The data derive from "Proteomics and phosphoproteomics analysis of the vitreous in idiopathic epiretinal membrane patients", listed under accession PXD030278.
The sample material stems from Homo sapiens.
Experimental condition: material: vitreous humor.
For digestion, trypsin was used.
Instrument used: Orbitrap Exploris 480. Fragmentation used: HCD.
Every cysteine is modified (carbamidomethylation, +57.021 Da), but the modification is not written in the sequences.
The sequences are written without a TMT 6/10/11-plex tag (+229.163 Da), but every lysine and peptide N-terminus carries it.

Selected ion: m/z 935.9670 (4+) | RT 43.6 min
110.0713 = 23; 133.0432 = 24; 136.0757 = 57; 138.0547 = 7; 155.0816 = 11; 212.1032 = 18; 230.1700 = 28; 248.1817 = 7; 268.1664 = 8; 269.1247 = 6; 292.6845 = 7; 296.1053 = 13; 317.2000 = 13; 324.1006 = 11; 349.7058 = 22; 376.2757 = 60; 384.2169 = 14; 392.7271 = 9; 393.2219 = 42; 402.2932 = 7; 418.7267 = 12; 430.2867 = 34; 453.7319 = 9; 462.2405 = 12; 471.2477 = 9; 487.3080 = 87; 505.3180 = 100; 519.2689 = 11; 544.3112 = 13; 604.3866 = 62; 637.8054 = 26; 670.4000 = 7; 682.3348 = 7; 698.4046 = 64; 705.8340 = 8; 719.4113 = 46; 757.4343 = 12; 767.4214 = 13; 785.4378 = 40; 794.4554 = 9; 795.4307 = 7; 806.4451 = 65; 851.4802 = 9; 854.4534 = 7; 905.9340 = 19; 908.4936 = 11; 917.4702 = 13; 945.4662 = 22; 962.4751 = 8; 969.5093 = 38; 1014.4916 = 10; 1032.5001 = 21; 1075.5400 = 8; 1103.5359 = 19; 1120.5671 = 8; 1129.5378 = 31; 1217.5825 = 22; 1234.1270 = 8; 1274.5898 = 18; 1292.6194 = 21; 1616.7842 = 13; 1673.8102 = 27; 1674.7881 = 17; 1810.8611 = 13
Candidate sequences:
  SLGPNSCSANGPGLYLIHGPNLYCYSDVEK - 99%
Modified residues: only the fixed ones | Chemical formula: C159[13C]8H256N40[15N]2O51S2 | Theoretical neutral mass: 3739.8380 Da | Bonds covered: 21 of 29 | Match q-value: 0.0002 | Protein match: Hemopexin (HPX, P02790) | Protein positions: 412-441 | Neutral mass: 3739.839 Da | Order taken from the database: P4-N5, P12-L16, P20-Y23
Identified fragments:
110.0713,immonium H
133.0432,immonium C(cam)
136.0757,immonium Y
155.0816,internal GP
212.1032,internal PN
230.1700,whole tag
268.1664,internal LGP
269.1247,internal GPN
296.1053,internal YC-28
317.2000,b1
324.1006,internal YC
376.2757,y1
402.2932,a2
430.2867,b2
487.3080,b3
505.3180,y2
544.3112,internal PGLYL
604.3866,y3
637.8054,y8-18(2+)
698.4046,b5
719.4113,y4
767.4214,b6-18
785.4378,b6
806.4451,y5
905.9340,y13(2+)
917.4702,a7
945.4662,b7
962.4751,y14(2+)
969.5093,y6
1014.4916,b8-18
1032.5001,b8
1075.5400,a9
1103.5359,b9
1129.5378,y7
1217.5825,b10
1234.1270,y19(2+)
1274.5898,b11
1616.7842,y11
1673.8102,y12
1674.7881,b29-17(2+)
1810.8611,y13